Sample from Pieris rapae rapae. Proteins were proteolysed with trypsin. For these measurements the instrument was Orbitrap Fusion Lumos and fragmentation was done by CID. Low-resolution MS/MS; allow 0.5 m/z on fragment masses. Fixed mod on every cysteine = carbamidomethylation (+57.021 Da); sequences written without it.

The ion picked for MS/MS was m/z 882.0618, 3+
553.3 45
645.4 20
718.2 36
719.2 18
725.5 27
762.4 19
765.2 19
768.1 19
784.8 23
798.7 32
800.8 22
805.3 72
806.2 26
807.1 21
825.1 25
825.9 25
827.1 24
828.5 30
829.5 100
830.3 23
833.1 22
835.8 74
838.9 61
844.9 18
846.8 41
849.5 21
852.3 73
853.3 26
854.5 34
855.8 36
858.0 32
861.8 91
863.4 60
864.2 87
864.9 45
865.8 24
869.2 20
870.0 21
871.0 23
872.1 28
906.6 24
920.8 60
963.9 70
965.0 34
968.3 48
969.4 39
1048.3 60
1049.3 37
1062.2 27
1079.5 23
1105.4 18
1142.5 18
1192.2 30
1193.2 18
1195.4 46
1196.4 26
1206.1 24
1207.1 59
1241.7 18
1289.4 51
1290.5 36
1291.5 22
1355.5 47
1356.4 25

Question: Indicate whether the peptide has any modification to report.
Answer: None to report.

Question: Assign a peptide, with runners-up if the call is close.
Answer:
* RVYGESCPVFCPSHYSPVCGASK [confident, 99%]

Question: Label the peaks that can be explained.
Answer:
y10++ 553.3
y12++ 645.4
y7 718.2
y7 13C 719.2
y13++ 725.5
y14++ 798.7
y8 805.3
y8 13C 806.2
b14++ 838.9
b7 852.3
b7 13C 853.3
b15++ 920.8
b16++ 963.9
y9 968.3
b9 1048.3
b9 13C 1049.3
b18++ 1062.2
y10 1105.4
b19++ 1142.5
b10 1195.4
b10 13C 1196.4
b21++ 1206.1
y12 1289.4
y12 13C 1290.5
b11 1355.5
b11 13C 1356.4

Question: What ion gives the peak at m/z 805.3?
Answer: The identity of the m/z 805.3 peak is y8: the last 8 residues (SPVCGASK), charge 1+.

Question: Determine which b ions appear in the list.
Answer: b7, b9, b10, b11, b14, b15, b16, b18, b19 and b21.